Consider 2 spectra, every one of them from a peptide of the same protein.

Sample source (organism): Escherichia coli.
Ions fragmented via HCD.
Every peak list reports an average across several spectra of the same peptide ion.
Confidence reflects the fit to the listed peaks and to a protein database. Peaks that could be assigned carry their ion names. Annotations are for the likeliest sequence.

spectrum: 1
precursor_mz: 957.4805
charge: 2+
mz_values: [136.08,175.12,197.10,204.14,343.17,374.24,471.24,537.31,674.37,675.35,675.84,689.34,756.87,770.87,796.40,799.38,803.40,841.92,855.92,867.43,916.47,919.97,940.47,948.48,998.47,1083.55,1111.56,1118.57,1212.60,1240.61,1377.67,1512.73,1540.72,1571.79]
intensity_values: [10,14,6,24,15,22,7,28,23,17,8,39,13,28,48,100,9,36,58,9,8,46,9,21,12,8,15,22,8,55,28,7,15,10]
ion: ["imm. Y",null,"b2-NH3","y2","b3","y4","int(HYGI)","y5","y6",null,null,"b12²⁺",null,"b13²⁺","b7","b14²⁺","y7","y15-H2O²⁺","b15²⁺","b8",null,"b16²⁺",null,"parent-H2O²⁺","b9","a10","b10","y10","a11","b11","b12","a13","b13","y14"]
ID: GREPQLDAMLEHYGIKG (high)

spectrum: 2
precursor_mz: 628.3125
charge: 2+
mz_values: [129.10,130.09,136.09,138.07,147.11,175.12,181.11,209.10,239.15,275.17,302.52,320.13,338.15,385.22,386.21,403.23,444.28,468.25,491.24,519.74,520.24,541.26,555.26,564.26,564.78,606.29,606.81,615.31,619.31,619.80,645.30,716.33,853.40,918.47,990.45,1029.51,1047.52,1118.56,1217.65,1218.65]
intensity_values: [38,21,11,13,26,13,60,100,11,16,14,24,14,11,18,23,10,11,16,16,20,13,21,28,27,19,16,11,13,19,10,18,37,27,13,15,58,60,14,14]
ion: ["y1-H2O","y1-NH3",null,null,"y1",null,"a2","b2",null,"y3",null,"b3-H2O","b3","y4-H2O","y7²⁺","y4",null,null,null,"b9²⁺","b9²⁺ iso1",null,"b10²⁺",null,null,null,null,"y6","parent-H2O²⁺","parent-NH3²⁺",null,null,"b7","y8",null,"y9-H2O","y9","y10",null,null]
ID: HAEFRPDQGAK (high)

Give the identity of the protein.
Oligopeptidase A (prlC, P27298).

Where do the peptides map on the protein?
HAEFRPDQGAK (562-572), GREPQLDAMLEHYGIKG (664-680).

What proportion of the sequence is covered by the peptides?
Coverage = 28/680 residues = 4%.